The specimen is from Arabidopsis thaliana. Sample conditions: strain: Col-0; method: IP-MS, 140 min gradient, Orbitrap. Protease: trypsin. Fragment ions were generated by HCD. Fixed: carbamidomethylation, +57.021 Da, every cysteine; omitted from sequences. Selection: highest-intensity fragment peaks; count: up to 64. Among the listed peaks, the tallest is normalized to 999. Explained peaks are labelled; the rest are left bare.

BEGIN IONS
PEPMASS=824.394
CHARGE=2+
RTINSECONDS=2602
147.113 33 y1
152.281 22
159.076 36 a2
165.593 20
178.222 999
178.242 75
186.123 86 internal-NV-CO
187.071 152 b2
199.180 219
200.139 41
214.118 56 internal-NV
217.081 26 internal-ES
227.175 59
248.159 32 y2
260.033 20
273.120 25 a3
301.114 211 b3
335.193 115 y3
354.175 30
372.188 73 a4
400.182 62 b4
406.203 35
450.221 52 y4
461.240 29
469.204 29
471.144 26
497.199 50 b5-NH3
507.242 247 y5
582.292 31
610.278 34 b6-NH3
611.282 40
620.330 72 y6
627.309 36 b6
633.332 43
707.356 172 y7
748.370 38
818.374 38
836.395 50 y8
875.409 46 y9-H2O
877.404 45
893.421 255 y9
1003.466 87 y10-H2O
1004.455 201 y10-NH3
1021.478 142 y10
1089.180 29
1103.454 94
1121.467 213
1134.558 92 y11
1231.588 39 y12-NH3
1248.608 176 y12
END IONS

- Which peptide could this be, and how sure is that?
  GENVNIQGESIGDSTK
Confidence in the match: 0.99

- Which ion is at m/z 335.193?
  That peak, m/z 335.193, is y3: the last 3 residues (STK), charge 1+.

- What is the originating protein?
  Transmembrane protein, putative (DUF1216) (At3g28770, Q9LH98), residues 498 to 513; it is shared, with other genes numbering 3.

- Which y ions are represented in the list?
  y1, y2, y3, y4, y5, y6, y7, y8, y9, y10, y11 and y12.